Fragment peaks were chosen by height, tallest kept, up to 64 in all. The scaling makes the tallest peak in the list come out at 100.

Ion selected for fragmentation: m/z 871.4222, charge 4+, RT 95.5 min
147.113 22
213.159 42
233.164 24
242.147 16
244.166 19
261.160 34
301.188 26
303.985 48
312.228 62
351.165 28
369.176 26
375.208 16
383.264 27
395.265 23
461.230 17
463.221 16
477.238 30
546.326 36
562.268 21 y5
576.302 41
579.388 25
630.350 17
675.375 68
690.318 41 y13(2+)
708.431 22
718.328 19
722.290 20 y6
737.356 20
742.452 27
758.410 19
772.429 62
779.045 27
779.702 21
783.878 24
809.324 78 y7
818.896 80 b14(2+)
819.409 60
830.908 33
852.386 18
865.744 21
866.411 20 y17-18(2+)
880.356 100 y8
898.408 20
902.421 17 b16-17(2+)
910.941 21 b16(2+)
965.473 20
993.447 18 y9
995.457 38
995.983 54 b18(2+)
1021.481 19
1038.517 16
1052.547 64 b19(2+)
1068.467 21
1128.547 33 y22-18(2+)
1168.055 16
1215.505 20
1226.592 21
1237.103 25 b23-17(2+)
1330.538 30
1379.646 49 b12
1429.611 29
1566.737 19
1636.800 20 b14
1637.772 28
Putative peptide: LEAHSDWVRDVAWAPSIGLPTSTIASC(+57.02)SQDGR (fairly high)
Modifications: carbamidomethylation on C27 | Elemental formula: C150H232N44O50S | Calculated mass: 3481.6685 Da | Precursor error: -2.5 ppm | Protein match: Protein SEC13 homolog (SEC13, Q3ZCC9) | Taxon: Bos taurus | Observed mass: 3481.660 Da | Residues the ladder does not order: L1-A12, W13-A14, P15-S16, I17-G18, P20-T23, S28-R32

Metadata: The sample was taken from Bos taurus. Recorded for this sample: material: testes parenchyma. The protein sample was treated with trypsin for digestion. The measurements used Q Exactive as the mass spectrometer and HCD for fragmentation.